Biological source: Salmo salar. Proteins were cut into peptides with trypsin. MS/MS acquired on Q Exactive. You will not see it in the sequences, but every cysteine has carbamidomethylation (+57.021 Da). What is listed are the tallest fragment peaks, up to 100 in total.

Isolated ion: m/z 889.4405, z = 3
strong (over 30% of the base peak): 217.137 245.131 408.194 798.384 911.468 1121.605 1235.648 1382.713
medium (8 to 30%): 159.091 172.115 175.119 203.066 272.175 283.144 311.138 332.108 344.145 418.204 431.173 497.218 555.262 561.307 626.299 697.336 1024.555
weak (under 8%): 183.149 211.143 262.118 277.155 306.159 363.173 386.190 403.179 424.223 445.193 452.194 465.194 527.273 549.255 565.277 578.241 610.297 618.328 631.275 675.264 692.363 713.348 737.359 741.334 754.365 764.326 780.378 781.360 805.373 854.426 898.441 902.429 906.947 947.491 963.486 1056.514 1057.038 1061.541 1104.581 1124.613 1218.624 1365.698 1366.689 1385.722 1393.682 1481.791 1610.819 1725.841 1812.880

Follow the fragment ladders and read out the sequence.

The precursor is at m/z 889.4405, its charge is 3+, and its neutral mass is 2665.300 Da.

In the y series, reading runs from the C-terminus and begins at water plus a proton (19.018):
y1 175.119: +156.101 = R
y3 418.204: +243.085 = maybe D + Q, or E + N, or G + W; order not shown
y5 626.299: +208.095 = maybe A + H; order not shown
y6 697.336: +71.037 = A
y7 798.384: +101.048 = T
y8 911.468: +113.084 = L/I
y9 1024.555: +113.087 = L/I
y10 1121.605: +97.050 = P
y11 1235.648: +114.043 = N
y12 1382.713: +147.065 = F
y13 1481.791: +99.078 = V
y14 1610.819: +129.028 = E
y15 1725.841: +115.022 = D
y16 1812.880: +87.039 = S
How far from the last y ion to MH+? 853.43 = an open gap

b series read N-terminus first; origin at a proton (1.007):
b2 245.131: +244.124 = maybe F + P, or L/I + M; order not shown
b3 408.194: +163.063 = Y
b4 555.262: +147.068 = F
b5 741.334: +186.072 = W
b6 854.426: +113.092 = L/I

From these steps alone: {244.124}YFWLSDEVFNPLLTA{208.095}{243.085}R. Read L as L or I.

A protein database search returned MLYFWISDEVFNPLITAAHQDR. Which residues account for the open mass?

Gap 244.124 -> ML (244.125)
Gap 208.095 -> AH (208.096)
Gap 243.085 -> QD (243.086)
Whole peptide: calculated 2665.300 Da, measured 2665.300.

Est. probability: 99%
Assignments:
y10: 1121.605
y7: 798.384
b2: 245.131
a2: 217.137
y8: 911.468
b3: 408.194
y11: 1235.648
y12: 1382.713
b4: 555.262
internal-SDE: 332.108
y6: 697.336
y5: 626.299
W immonium: 159.091
internal-YF-CO: 283.144
y10²⁺: 561.307
internal-SDEV: 431.173
internal-YFW: 497.218
y1: 175.119
internal-YF: 311.138
y9: 1024.555
internal-SD: 203.066
y3: 418.204
internal-DEV: 344.145
internal-FN: 262.118
b5: 741.334
internal-PL: 211.143
y16: 1812.880
internal-PL-CO: 183.149
y13: 1481.791
internal-LYF: 424.223
internal-LYFW: 610.297
internal-LY: 277.155
y10-NH3: 1104.581
y16²⁺: 906.947
y11²⁺: 618.328
internal-ISDE: 445.193
a5: 713.348
b6: 854.426
y11-NH3: 1218.624
y7-NH3: 781.360
y14: 1610.819
y17²⁺: 963.486
y7-H2O: 780.378
y12-NH3: 1365.698
y15: 1725.841
y16-NH3²⁺: 898.441